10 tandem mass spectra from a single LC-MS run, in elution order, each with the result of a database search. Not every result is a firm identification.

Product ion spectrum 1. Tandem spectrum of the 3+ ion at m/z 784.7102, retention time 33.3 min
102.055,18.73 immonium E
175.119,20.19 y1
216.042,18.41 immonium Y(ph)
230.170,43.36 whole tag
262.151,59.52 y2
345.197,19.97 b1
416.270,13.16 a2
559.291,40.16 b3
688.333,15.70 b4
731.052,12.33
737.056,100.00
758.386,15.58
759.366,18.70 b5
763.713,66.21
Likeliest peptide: [+229.1629]-DVDEAY[+79.9663]M[+15.9949]NK[+229.1629]VELESR, 90%
PTMs: a TMT 6/10/11-plex tag on the N-terminus, phosphorylation on Y6, oxidation on M7 and a TMT 6/10/11-plex tag on K9
Elemental formula: C91[13C]8H161N22[15N]2O37PS
Theoretical neutral mass: 2351.1122 Da
Share of listed intensity explained: 58%
Residues whose order the peaks leave open: V2-D3, Y6-E13

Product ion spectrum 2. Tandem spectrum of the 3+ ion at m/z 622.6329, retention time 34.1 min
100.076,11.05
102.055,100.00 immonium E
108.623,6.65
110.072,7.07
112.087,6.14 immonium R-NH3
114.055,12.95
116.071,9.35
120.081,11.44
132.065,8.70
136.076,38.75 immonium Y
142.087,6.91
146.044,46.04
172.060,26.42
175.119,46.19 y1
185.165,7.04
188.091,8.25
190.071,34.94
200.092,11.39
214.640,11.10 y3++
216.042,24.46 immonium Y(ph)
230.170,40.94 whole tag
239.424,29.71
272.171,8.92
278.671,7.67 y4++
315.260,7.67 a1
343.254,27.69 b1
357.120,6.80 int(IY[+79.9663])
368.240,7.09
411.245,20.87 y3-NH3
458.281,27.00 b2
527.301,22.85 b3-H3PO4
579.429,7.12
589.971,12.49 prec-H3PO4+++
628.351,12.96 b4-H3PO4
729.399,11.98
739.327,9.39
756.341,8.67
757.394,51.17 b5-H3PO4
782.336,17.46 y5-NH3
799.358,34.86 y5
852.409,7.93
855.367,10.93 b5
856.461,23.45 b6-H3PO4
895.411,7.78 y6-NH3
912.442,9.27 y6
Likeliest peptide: [+229.1629]-IDS[+79.9663]TEVIY[+79.9663]QPRR, 80%; [+229.1629]-IDST[+79.9663]EVIY[+79.9663]QPRR, 20%
The peaks do not settle the modification site.

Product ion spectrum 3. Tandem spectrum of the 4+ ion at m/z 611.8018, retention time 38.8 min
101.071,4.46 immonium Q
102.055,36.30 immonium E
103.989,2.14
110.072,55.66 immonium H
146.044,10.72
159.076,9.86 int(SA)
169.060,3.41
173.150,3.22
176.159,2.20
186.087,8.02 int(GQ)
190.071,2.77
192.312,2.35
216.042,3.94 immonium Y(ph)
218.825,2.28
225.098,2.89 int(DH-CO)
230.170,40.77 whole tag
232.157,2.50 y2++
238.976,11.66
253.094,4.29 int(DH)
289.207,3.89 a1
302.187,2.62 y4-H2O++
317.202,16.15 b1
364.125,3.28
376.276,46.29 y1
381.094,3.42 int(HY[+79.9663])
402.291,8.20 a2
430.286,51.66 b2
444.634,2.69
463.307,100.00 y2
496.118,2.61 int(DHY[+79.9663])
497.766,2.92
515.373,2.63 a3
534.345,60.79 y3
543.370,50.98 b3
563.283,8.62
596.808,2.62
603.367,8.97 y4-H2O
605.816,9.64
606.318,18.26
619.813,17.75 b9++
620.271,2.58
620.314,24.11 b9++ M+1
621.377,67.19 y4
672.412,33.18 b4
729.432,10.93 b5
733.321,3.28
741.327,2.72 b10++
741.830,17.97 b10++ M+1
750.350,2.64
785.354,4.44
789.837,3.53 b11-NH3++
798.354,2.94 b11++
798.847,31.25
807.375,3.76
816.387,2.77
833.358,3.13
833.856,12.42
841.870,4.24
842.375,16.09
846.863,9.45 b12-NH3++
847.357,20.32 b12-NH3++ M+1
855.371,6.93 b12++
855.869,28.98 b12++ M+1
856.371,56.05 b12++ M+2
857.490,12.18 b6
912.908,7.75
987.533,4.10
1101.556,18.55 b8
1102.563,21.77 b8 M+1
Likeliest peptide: [+229.1629]-SLLEGQEDHY[+79.9663]NNLSASK[+229.1629] picked at isotope +1, 90%
PTMs: a TMT 6/10/11-plex tag on the N-terminus, phosphorylation on Y10 and a TMT 6/10/11-plex tag on K17
Elemental formula: C96[13C]8H166N25[15N]2O38P
Theoretical neutral mass: 2442.1834 Da
Share of listed intensity explained: 82%
Residues whose order the peaks leave open: E7-D8

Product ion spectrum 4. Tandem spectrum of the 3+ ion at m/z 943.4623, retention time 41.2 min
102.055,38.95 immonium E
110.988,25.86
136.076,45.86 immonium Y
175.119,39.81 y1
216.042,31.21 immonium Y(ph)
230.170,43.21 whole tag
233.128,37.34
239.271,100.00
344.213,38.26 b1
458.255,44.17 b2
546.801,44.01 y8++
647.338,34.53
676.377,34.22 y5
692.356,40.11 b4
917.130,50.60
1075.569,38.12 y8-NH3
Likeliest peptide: [+229.1629]-NNYALNTTATY[+79.9663]AEPYRPIQYR, 60%; [+229.1629]-NNYALNT[+79.9663]TATYAEPYRPIQYR, 10%; [+229.1629]-NNYALNTT[+79.9663]ATYAEPYRPIQYR, 10%; [+229.1629]-NNYALNTTAT[+79.9663]YAEPYRPIQYR, 10%
The peaks do not settle the modification site.

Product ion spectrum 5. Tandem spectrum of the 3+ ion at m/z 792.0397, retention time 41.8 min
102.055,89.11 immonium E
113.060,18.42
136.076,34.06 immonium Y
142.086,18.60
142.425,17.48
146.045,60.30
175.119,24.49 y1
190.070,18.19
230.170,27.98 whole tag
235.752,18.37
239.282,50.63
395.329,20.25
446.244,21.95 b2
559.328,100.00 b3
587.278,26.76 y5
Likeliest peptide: [+229.1629]-ESLPSTVSANSLY[+79.9663]EPEGER, 45%; [+229.1629]-ESLPS[+79.9663]TVSANSLYEPEGER, 5%
The peaks do not settle the modification site.

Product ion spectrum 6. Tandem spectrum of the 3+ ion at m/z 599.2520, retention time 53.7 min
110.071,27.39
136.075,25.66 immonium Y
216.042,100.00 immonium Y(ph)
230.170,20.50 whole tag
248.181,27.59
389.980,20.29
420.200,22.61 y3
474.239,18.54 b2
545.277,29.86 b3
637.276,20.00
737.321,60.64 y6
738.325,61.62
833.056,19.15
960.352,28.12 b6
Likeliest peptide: [+229.1629]-EDAY[+79.9663]DGVTSENMR, 90%
PTMs: a TMT 6/10/11-plex tag on the N-terminus and phosphorylation on Y4
Elemental formula: C67[13C]4H112N18[15N]O31PS
Theoretical neutral mass: 1794.7335 Da
Share of listed intensity explained: 63%
Residues whose order the peaks leave open: E1-D2, Y4-G6, T8-E10, N11-R13

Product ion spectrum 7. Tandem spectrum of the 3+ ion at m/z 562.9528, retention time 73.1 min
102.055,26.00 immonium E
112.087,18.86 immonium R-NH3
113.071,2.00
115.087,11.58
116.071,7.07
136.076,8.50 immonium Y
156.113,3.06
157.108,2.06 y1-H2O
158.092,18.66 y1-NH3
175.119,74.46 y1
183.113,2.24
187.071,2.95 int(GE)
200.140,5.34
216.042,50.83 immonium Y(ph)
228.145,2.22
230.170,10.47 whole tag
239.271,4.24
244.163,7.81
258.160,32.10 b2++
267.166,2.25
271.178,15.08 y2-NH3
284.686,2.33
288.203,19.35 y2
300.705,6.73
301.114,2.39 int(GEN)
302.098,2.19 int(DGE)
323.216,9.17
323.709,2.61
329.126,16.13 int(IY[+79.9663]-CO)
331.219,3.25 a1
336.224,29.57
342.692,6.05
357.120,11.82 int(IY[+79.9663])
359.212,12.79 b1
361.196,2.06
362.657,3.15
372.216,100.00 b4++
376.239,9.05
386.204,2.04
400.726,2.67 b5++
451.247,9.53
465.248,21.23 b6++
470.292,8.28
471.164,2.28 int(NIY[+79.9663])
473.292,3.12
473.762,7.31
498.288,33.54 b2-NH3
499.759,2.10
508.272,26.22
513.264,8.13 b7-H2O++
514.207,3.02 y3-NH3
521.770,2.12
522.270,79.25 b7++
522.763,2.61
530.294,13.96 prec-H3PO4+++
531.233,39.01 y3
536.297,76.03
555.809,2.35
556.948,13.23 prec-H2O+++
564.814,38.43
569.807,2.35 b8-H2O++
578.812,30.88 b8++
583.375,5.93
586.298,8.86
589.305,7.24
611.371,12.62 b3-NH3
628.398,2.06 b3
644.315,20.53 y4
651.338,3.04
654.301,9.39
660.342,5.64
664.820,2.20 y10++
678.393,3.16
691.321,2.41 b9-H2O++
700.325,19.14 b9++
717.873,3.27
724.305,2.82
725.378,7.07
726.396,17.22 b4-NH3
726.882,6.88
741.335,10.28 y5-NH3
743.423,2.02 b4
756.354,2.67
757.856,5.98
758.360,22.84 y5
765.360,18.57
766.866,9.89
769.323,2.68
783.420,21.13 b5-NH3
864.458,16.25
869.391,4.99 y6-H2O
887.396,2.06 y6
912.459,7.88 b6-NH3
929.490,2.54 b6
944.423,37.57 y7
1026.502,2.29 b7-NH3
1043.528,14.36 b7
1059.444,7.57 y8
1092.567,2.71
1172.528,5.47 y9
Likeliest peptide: [+229.1629]-ERLDGENIY[+79.9663]IR, 99%
PTMs: a TMT 6/10/11-plex tag on the N-terminus and phosphorylation on Y9
Elemental formula: C67[13C]4H117N19[15N]O25P
Theoretical neutral mass: 1685.8341 Da
Share of listed intensity explained: 68%
Residues whose order the peaks leave open: none

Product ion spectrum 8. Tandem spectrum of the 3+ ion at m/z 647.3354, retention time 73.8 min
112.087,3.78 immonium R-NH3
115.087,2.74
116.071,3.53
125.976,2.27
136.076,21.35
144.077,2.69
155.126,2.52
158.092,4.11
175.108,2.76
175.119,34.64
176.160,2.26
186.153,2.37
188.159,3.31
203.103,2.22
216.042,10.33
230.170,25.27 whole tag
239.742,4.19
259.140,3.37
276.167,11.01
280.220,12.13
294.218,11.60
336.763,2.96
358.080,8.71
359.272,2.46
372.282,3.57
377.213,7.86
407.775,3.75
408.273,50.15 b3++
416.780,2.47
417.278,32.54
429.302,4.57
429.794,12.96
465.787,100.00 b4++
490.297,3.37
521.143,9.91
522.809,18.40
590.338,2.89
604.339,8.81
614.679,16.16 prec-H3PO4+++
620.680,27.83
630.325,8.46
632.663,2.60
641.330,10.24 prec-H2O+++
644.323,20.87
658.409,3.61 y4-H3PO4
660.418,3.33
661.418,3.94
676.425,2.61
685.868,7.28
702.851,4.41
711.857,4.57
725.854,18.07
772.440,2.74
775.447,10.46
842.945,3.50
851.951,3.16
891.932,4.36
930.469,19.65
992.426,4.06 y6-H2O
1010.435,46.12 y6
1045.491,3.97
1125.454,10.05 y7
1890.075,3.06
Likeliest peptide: [+229.1629]-EVK[+229.1629]DSS[+79.9663]GRS[+79.9663]K[+229.1629], 35%; [+229.1629]-EVK[+229.1629]DS[+79.9663]S[+79.9663]GRSK[+229.1629], 15%; [+229.1629]-EVK[+229.1629]DS[+79.9663]SGRS[+79.9663]K[+229.1629], 10%
The peaks do not settle the modification site.

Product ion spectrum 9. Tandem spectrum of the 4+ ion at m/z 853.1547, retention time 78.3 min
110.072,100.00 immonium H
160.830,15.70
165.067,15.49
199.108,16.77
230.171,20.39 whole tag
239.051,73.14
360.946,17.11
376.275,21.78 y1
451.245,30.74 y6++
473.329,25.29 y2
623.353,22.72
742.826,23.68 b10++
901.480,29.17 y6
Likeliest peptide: [+229.1629]-GPPDHEEHLY[+79.9663]VNTQGLDAPEPEDSPK[+229.1629], 60%

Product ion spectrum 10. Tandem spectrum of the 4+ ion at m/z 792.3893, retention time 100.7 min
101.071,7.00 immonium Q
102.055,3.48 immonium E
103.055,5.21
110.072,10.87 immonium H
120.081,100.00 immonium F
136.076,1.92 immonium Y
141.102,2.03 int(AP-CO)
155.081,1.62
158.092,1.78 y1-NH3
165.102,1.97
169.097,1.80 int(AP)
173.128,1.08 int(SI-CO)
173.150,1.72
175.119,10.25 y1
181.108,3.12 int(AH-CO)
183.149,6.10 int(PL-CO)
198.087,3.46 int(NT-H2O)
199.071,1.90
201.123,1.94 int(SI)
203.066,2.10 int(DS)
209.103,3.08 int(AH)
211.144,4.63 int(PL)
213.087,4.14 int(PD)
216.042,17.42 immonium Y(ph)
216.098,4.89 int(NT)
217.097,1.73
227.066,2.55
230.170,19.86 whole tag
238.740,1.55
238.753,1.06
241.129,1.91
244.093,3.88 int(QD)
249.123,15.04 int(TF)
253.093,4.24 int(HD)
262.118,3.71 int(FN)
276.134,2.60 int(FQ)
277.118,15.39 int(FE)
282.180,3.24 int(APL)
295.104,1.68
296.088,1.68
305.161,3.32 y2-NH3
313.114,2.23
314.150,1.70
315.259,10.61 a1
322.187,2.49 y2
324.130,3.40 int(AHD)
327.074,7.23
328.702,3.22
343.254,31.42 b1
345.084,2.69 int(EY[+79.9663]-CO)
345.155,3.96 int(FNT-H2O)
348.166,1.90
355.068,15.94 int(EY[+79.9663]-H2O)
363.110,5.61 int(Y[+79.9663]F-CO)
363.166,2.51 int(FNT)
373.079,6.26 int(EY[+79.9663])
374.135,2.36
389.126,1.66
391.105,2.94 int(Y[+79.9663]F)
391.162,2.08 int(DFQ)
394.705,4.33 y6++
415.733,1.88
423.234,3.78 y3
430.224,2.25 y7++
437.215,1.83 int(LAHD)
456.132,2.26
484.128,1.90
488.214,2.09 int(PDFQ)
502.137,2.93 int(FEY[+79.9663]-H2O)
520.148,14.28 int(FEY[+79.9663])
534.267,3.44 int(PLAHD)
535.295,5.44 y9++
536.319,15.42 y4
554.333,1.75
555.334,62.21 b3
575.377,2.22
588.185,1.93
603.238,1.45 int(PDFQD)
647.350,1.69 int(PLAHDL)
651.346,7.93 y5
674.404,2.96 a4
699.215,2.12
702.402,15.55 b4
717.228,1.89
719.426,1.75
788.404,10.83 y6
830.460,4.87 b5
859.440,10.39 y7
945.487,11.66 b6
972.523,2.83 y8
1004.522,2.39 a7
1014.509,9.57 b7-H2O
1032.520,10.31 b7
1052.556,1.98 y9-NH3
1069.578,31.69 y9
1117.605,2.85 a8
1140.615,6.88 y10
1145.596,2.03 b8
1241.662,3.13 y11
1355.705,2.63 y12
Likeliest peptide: [+229.1629]-LPDFQDSIFEY[+79.9663]FNTAPLAHDLTFR, 99%
PTMs: a TMT 6/10/11-plex tag on the N-terminus and phosphorylation on Y11
Elemental formula: C142[13C]4H210N32[15N]O44P
Theoretical neutral mass: 3165.5052 Da
Share of listed intensity explained: 91%
Residues whose order the peaks leave open: P2-D3, F9-F12

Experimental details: The material is from Homo sapiens. Sample conditions: material: epithelial cells; health: HER2-positive breast cancer; extract: phosphotyrosine immunoprecipitation and IMAC phosphopeptide enrichment. enzyme=trypsin. Peptides were fragmented with HCD and the spectra were recorded on Q Exactive.